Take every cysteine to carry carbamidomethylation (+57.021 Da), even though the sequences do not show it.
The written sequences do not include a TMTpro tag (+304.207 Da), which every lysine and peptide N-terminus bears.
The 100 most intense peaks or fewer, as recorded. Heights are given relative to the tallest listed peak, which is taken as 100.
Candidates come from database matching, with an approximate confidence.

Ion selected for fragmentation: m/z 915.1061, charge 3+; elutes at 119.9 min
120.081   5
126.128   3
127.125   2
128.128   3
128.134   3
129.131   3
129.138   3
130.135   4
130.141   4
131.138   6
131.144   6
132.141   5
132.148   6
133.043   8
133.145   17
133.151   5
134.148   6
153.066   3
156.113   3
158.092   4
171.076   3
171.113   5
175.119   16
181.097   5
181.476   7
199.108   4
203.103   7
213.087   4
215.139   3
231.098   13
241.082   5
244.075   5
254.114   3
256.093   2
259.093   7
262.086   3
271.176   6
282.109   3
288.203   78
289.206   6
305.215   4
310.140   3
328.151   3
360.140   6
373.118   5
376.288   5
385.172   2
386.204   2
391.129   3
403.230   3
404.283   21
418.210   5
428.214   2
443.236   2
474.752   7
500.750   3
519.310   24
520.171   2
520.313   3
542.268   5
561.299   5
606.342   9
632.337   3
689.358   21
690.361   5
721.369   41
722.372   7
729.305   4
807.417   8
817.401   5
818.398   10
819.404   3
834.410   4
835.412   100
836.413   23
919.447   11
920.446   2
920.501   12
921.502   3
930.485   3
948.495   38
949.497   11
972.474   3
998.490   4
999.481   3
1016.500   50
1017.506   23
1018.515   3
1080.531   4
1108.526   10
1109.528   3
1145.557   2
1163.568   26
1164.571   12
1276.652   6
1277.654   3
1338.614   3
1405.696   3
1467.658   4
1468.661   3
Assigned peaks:
| m/z | ion |
|---|---|
| 175.119 | y1 +R |
| 288.203 | y2 +L |
| 403.230 | y3 +D |
| 561.299 | y5 +GT |
| 632.337 | y6 +A |
| 689.358 | y7 +G |
| 818.398 | y8 +E |
| 919.447 | y9 +T |
| 1016.500 | y10 +P |
| 1163.568 | y11 +F |
| 1276.652 | y12 +I |
| 1405.696 | y13 +E |
| 404.283 | b1 +V |
| 519.310 | b2 +D |
| 606.342 | b3 +S |
| 721.369 | b4 +D |
| 835.412 | b5 +N |
| 948.495 | b6 +L |
| 1108.526 | b7 +C |
| 1338.614 | b9 +TE |
| 1467.658 | b10 +E |
| 158.092 | y1-NH3 |
| 271.176 | y2-NH3 |
| 386.204 | y3-NH3 |
| 998.490 | y10-H2O |
| 999.481 | y10-NH3 |
| 1145.557 | y11-H2O |
| 817.401 | b5-H2O |
| 930.485 | b6-H2O |
| 376.288 | a1 |
| 807.417 | a5 |
| 920.501 | a6 |
| 1080.531 | a7 |
| 171.113 | int(PT-CO) |
| 181.097 | int(PT-H2O) |
| 199.108 | int(PT) |
| 203.103 | int(TE-CO) |
| 213.087 | int(TE-H2O) |
| 231.098 | int(TE) |
| 241.082 | int(EE-H2O) |
| 244.075 | int(CT-H2O) |
| 259.093 | int(EE) |
| 262.086 | int(CT) |
| 310.140 | int(PTE-H2O) |
| 328.151 | int(PTE) |
| 360.140 | int(TEE) |
| 373.118 | int(CTE-H2O) |
| 385.172 | int(PTEG) |
| 391.129 | int(CTE) |
| 520.171 | int(CTEE) |
| 120.081 | F immonium |
| 133.043 | C(cam) immonium |
| 305.215 | tag ion |
| 126.128 | tag reporter |
| 127.125 | tag reporter |
| 128.128 | tag reporter |
| 128.134 | tag reporter |
| 129.131 | tag reporter |
| 129.138 | tag reporter |
| 130.135 | tag reporter |
| 130.141 | tag reporter |
| 131.138 | tag reporter |
| 131.144 | tag reporter |
| 132.141 | tag reporter |
| 132.148 | tag reporter |
| 133.145 | tag reporter |
| 133.151 | tag reporter |
| 134.148 | tag reporter |
| 289.206 | y2 isotope |
| 520.313 | b2 isotope |
| 690.361 | y7 isotope |
| 722.372 | b4 isotope |
| 819.404 | y8 isotope |
| 836.413 | b5 isotope |
| 920.446 | y9 isotope |
| 921.502 | a6 isotope |
| 949.497 | b6 isotope |
| 1017.506 | y10 isotope |
| 1018.515 | y10 2nd isotope |
| 1109.528 | b7 isotope |
| 1164.571 | y11 isotope |
| 1277.654 | y12 isotope |
| 1468.661 | b10 isotope |
Candidate: VDSDNLCTEEIFPTEGAGTDLR
Match probability: 0.99
Calculated monoisotopic mass: 2742.2979 Da; Precursor error: -0.5 ppm; Organism: Mus musculus

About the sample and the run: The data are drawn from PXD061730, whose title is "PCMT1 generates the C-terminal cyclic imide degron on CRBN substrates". The study covers Homo sapiens and Mus musculus. Sample conditions: run type: fraction series; material: hippocampus; tmt channels: wild type and Crbn knockout mice (4 each); fraction: 10. Digestion: trypsin. Data were collected with HCD fragmentation on Orbitrap Eclipse.